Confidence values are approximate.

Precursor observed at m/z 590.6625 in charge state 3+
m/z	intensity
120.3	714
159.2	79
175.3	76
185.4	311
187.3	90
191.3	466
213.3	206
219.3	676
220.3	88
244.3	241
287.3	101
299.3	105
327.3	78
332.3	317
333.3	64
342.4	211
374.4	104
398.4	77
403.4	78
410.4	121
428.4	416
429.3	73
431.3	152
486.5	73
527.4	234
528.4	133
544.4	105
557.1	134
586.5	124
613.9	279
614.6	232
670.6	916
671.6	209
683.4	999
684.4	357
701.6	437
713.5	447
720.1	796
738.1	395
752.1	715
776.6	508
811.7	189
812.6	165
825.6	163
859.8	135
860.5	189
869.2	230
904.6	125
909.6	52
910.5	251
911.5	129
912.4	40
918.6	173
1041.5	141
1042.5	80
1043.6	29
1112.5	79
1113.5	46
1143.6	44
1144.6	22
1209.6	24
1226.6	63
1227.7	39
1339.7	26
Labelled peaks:
175.3  y1
374.4  y3
586.5  y5
683.4  y6
910.5  y8
1041.5  y9
1112.5  y10
557.1  y10^2+
1226.6  y11
613.9  y11^2+
1339.7  y12
670.6  y12^2+
720.1  y13^2+
776.6  y14^2+
219.3  b2
332.3  b3
431.3  b4
860.5  b8
1209.6  y11-NH3
191.3  a2
403.4  a4
544.4  b5 or b10^2+
120.3  Imm-F
684.4  y6 iso1
911.5  y8 iso1
1042.5  y9 iso1
1113.5  y10 iso1
1227.7  y11 iso1
Assignment: FAIVLNAMNLPPDKAR
P(correct): 99%
Formula: C80H132N22O21S; Precursor error: -0.1 ppm; Cleavages seen: 11 of 15; From protein: Formin-like protein 2 (Fmnl2, A2APV2); Protein positions: 35-50; Organism: Mus musculus; Residues the ladder does not order: F1-A2, N9-L10, P12-D13, K14-A15

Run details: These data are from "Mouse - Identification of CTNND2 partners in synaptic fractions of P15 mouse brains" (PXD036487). Sample source (organism): Mus musculus. The sample: strain: Swiss; material: brain synaptic membrane fraction; time: postnatal day 15. For digestion, trypsin was used. Fragmentation was carried out by HCD, with Orbitrap Fusion as the instrument. Fragment tolerance: 0.5 m/z.